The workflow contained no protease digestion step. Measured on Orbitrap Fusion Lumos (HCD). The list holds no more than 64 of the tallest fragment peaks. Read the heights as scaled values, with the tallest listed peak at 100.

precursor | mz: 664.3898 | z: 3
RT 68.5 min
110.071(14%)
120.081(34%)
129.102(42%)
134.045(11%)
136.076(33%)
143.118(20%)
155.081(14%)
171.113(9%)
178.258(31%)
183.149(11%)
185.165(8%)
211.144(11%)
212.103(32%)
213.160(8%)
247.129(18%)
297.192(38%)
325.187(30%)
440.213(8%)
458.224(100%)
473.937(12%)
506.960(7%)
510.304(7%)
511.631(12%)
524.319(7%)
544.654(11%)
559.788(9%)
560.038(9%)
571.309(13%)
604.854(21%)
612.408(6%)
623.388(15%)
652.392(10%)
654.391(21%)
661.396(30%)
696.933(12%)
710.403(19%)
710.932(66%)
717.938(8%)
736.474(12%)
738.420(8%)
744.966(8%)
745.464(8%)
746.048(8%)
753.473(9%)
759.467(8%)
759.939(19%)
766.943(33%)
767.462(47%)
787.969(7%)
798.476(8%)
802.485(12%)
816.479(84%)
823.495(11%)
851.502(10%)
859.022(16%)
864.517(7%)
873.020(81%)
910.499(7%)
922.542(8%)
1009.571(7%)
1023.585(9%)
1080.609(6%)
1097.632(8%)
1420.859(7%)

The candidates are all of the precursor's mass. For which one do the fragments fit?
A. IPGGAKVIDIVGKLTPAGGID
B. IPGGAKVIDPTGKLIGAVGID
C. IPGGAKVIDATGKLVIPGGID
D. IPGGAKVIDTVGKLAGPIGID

IPGGAKVIDATGKLVIPGGID, choice C.

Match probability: 99%
Assigned peaks: 134.045 y1, 247.129 y2, 458.224 y5, 571.309 y6, 798.476 y16++, 211.144 b2, 325.187 b4, 524.319 b6, 623.388 b7, 736.474 b8, 851.502 b9, 922.542 b10, 1023.585 b11, 1080.609 b12, 604.854 b13++, 661.396 b14++, 1420.859 b15, 710.932 b15++, 873.020 b19++, 440.213 y5-H2O, 652.392 b14-H2O++, 183.149 a2, 297.192 a4, 143.118 GI-CO internal, 155.081 PG internal, 171.113 GI internal, 185.165 VI-CO internal, 212.103 PGG internal, 213.160 VI internal, 510.304 PGGAKV internal